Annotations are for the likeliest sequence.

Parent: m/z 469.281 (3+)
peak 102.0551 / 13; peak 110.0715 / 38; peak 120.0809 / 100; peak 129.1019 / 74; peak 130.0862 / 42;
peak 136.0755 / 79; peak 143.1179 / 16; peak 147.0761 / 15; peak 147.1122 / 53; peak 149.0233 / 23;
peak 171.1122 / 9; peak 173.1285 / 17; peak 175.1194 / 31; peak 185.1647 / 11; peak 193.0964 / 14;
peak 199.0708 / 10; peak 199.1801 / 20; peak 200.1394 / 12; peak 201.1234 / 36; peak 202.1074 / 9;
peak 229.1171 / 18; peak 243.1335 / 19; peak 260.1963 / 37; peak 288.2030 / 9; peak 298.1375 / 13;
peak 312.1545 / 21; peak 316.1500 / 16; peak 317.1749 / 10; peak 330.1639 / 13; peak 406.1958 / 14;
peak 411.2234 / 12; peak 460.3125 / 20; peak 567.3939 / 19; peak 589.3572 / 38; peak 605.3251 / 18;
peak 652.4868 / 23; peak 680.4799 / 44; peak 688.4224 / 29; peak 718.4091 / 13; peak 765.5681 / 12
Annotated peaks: 102.06 is immonium E, 129.10 is y1-H2O, 130.09 is y1-NH3, 136.08 is immonium Y, 147.11 is y1, 200.14 is b2, 260.20 is y2, 298.14 is int(VES-H2O), 312.15 is int(ESL-H2O), 316.15 is int(VES), 330.16 is int(ESL), 406.20 is int(LEY), 460.31 is y4, 589.36 is y5, 605.33 is b5, 688.42 is y6, 718.41 is b6
Best hit: AKLEYLVESLIK (0.99)
PTMs: none; Formula: C66H112N14O19; Share of listed intensity explained: 50%; Protein: Putative heat shock protein 70 (Hsp70) (A0A3Q0KK62); Order not shown by the fragments: A1-K2, L3-Y5, S9-L10

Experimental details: Source species: Schistosoma mansoni. Recorded for this sample: material: male head; time: adult, 45 days after mouse infection; sex: male. Proteolysis was carried out with trypsin.